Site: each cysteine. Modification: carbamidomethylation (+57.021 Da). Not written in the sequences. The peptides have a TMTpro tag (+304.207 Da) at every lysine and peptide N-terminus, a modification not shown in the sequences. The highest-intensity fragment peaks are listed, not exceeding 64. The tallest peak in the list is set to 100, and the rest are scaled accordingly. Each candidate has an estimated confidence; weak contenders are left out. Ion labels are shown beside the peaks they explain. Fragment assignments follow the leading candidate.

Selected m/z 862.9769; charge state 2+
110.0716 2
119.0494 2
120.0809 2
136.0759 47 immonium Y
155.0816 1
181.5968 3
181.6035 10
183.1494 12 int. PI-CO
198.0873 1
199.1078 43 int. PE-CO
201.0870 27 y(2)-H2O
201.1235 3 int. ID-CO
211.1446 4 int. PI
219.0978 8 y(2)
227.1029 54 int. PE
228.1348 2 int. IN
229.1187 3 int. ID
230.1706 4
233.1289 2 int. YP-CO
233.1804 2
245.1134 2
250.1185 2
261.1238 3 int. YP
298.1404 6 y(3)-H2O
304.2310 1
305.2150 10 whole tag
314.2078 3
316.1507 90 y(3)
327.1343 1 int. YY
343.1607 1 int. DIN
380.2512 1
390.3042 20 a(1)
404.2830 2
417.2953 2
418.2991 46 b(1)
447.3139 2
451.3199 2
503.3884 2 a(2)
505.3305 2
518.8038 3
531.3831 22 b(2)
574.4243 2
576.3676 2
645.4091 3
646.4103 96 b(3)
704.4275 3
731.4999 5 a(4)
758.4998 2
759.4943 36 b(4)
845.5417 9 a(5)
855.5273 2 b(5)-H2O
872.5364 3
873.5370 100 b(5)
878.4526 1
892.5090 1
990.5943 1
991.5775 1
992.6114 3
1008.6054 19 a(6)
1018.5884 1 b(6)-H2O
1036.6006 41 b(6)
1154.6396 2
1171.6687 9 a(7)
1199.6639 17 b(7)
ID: IIDINYYPIPEA [confident, 99%]
Mods: only the fixed ones | Formula: C76[13C]7H126N14[15N]2O23 | Intensity explained: 91% | Bond coverage: 9 of 11 | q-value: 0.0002 | Organism: Mus musculus | Specificity: one end was not made by the enzyme | Order not fixed by the main ion series: P8-I9, E11-A12

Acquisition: The sample comes from Mus musculus. Sample details: multiplex: pooled TMTpro-16plex channels of mixed experimental conditions. Digested with trypsin. The fragmentation method was HCD, and the measurements were made on Orbitrap Eclipse.